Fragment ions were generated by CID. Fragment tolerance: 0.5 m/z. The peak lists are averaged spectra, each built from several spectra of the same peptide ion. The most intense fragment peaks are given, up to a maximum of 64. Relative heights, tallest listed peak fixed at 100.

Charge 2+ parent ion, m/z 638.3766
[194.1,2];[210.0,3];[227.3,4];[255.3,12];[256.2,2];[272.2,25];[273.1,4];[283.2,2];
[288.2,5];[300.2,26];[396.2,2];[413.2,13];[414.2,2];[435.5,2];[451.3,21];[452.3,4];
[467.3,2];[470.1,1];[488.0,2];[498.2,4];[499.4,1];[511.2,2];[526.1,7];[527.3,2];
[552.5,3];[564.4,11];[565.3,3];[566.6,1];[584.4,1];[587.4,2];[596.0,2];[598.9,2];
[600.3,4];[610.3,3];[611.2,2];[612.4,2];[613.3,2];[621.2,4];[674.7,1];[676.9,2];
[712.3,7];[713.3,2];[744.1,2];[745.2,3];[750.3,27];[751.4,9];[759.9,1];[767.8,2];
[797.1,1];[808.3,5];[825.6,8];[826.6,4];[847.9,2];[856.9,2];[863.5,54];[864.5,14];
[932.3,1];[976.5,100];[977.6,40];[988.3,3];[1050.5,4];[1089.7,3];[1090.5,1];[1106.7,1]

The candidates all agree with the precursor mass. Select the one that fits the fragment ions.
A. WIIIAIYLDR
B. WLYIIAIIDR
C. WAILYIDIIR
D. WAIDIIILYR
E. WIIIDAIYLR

E: WIIIDAIYLR.

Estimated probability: 99%
Peak identities: y8 = 976.5; y7 = 863.5; y8 iso1 = 977.6; y6 = 750.3; b2 = 300.2; a2 = 272.2; y3 = 451.3; y7 iso1 = 864.5; b3 = 413.2; y4 = 564.4; y6 iso1 = 751.4; b7 = 825.6; b6 = 712.3; y2 = 288.2; a4 = 498.2; y3 iso1 = 452.3; b7 iso1 = 826.6; y9 = 1089.7; y4 iso1 = 565.3; b3 iso1 = 414.2; b6 iso1 = 713.3; y9 iso1 = 1090.5